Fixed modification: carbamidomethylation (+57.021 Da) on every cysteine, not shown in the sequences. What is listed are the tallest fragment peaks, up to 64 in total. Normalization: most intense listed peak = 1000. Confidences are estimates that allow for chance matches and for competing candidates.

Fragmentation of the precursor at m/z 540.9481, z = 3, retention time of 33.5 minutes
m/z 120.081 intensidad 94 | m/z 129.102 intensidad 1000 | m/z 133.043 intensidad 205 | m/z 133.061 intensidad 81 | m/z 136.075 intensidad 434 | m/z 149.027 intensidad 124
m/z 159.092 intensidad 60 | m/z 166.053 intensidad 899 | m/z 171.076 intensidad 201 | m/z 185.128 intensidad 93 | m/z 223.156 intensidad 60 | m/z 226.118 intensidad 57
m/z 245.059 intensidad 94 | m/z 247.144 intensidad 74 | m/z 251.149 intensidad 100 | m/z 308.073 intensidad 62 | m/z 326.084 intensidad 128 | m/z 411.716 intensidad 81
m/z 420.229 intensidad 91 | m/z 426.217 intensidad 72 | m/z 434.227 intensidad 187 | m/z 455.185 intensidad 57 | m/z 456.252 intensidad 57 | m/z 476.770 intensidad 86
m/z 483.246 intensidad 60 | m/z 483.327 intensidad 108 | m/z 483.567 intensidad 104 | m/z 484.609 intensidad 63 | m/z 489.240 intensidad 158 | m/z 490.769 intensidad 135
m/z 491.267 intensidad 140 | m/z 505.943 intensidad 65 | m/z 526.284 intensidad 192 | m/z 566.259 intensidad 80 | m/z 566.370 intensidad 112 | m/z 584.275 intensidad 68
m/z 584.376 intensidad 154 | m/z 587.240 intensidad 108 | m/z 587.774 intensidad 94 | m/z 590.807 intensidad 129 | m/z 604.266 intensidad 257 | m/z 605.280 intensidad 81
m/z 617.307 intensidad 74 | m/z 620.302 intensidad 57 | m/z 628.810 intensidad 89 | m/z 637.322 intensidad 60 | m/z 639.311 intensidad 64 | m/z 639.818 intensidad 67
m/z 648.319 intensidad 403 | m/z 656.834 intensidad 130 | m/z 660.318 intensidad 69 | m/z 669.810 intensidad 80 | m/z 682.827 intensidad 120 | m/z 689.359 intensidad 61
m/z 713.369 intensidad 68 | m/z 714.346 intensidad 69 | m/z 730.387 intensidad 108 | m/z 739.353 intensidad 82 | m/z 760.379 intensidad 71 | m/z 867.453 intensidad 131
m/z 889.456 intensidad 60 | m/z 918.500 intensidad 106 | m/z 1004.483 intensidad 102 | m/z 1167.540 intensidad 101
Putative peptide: KLAAVTYNGVDNNKN
Conf.: 0.90
Elemental formula: C69H113N21O24
Calculated mass: 1619.8267 Da
Mass error: -2.6 ppm
Explained intensity: 17%
Cleavages seen: 6 of 14
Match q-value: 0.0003
Protein match: Septin-7 (SEPTIN7, Q16181)
Position in protein: 313-327
Species: Homo sapiens
Residues the ladder does not order: K1-V5, Y7-G9, N12-K14
Matched peaks:
ion	m/z
y(1)	133.06
y(4)	489.24
y(5)	604.27
b(5)	483.33
b(6)	584.38
b(9)	918.50
y(5)-NH3	587.24
b(6)-H2O	566.37
immonium Y	136.08

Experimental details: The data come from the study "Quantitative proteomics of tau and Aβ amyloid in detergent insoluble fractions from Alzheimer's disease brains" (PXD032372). Origin (species): Homo sapiens. Sample details: material: frontal cortex; clinical group: Alzheimer's disease. Digestion: Lys-N. Instrument and fragmentation method: Orbitrap Eclipse, HCD.